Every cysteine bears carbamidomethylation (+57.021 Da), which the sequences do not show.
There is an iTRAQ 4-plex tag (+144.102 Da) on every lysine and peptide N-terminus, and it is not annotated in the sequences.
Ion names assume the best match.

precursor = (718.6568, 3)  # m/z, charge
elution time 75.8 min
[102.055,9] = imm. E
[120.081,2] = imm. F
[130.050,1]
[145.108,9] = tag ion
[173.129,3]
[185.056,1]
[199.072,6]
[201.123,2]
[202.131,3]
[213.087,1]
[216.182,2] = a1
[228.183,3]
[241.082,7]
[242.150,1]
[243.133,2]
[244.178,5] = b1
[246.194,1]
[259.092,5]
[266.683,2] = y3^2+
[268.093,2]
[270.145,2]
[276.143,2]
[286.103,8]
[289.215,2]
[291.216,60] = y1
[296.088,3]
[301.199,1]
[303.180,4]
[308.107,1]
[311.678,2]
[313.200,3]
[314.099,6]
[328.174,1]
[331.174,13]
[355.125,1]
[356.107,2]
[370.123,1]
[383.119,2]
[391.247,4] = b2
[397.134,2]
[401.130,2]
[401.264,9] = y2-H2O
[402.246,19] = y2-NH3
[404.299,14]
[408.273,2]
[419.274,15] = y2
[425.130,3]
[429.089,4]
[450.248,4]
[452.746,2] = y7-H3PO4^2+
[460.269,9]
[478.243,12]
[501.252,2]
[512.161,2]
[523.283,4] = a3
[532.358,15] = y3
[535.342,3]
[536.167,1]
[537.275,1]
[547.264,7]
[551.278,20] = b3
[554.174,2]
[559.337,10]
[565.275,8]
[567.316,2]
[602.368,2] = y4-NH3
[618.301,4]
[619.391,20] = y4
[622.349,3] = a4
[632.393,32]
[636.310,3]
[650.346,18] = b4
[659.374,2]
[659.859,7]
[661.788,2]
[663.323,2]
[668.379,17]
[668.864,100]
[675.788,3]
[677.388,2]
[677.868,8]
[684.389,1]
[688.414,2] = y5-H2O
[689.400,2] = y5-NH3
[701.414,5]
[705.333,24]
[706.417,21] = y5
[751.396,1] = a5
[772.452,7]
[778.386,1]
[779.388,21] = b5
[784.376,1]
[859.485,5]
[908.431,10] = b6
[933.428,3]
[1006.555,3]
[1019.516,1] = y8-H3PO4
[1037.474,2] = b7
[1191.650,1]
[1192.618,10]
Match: VFCVEEEDS[+79.9663]ESSLQK
Conf.: secure
Elemental formula: C82[13C]6H141N20[15N]2O36PS
Error: +0.3 ppm
Bond coverage: 12 of 14
Protein: Ribosomal RNA processing protein 1 homolog B (RRP1B, Q14684)
Organism: Homo sapiens
Measured neutral mass: 2152.949 Da
Order not shown by the fragments: D8-E10

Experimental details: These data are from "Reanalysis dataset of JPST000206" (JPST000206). Organism: Homo sapiens. Sample details: strain: HCT116; material: cells; extract: IMAC phosphopeptide enrichment; itraq mix: metastatic clone (116, 117) and non-metastatic parent clone (114, 115). Enzyme: trypsin. Tandem mass spectra were obtained on LTQ Orbitrap Velos.